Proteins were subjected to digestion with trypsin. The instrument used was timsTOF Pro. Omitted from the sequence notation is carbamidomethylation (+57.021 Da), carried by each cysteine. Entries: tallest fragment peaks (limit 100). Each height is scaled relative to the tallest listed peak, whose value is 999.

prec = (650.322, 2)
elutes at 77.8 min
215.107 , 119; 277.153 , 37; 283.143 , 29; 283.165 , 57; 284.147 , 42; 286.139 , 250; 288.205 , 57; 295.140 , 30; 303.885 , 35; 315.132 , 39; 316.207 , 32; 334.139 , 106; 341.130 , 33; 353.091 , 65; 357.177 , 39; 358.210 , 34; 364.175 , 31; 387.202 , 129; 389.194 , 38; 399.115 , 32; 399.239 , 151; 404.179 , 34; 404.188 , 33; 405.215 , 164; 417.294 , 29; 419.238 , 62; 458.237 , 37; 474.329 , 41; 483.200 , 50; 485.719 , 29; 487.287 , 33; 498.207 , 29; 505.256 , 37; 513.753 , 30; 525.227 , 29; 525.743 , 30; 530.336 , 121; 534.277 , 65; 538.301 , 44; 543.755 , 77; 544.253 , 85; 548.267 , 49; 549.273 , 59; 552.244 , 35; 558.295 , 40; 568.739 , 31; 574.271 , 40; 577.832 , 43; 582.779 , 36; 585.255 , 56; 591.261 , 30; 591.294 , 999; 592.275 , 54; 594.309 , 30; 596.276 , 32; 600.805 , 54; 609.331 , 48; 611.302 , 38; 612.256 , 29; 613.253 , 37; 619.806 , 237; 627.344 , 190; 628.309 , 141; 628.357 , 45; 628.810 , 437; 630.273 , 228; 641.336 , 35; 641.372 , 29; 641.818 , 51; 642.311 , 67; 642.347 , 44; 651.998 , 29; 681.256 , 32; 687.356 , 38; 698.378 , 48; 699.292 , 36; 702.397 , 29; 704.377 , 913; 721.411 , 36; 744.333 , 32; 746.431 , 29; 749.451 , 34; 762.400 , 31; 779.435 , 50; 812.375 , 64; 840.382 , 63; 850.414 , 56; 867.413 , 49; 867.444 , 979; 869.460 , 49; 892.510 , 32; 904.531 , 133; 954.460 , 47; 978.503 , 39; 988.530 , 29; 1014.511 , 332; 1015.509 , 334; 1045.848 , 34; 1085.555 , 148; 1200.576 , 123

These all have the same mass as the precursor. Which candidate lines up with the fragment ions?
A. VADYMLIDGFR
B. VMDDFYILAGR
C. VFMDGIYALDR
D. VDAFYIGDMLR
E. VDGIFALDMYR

The peptide is VDAFYIGDMLR (D). In terms of matched b and y ions, the counts are 3 for A, 1 for B, 1 for C, 11 for D and 2 for E.

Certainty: 99%
Peak labels:
591.29 → y5
867.44 → y7
704.38 → y6
1015.51 → y8 M+1
1014.51 → y8
286.14 → b3
1085.56 → y9
1200.58 → y10
334.14 → DAF internal
534.28 → y4
419.24 → y3
288.21 → y2
850.41 → y7-NH3
592.28 → y10-NH3 2+
641.82 → parent-NH3 2+
574.27 → y5-NH3
687.36 → y6-NH3
277.15 → YI internal
596.28 → b5